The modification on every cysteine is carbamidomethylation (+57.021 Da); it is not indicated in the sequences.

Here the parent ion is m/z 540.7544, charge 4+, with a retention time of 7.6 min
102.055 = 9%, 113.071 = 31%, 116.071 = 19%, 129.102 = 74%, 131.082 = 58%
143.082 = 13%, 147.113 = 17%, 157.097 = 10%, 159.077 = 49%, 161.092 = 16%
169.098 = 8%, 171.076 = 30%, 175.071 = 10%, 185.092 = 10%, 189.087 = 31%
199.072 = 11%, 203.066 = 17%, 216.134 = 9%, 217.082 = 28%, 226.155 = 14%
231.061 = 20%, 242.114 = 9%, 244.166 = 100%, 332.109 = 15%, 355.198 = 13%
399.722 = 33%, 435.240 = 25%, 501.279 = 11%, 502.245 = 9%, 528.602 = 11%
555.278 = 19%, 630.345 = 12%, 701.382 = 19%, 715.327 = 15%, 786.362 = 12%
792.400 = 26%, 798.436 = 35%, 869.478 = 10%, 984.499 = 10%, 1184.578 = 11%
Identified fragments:
y1 147.113
y2 244.166
y5 630.345
y6 701.382
y7 798.436
y7²⁺ 399.722
y8 869.478
y8²⁺ 435.240
y9 984.499
y11 1184.578
y15²⁺ 792.400
y15³⁺ 528.602
b2 159.077
y1-H2O 129.102
y2-H2O 226.155
y3-H2O 355.198
b3-H2O 242.114
a2 131.082
internal SP-CO 157.097
internal ST-CO 161.092
internal AP 169.098
internal ST-H2O 171.076
internal SS 175.071
internal SP 185.092
internal ST 189.087
internal TD-H2O 199.072
internal N(+0.98)S 203.066
internal SK 216.134
internal TD 217.082
internal DN(+0.98) 231.061
internal TDN(+0.98) 332.109
internal PAKEE 555.278
E immonium 102.055
Sequences that fit:
#1 ASTDN(+0.98)SPSSKAEDAPAKEEPK, 98%
Modified residues: deamidation on N5
Formula: C88H142N24O39
Mass error: +0.9 ppm
Explained intensity: 87%
Backbone bonds with an ion: 10 of 20
Taxon: Homo sapiens
Order not fixed by the main ion series: A1-S2, T3-S6, P7-K10, A11-E12, K17-E19

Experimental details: The sample comes from Homo sapiens. Conditions of this sample: run type: fraction series; material: post-mortem brain tissue; clinical group: dementia; fraction: ERLIC fraction 13. The peptides result from digestion with trypsin. These are HCD spectra.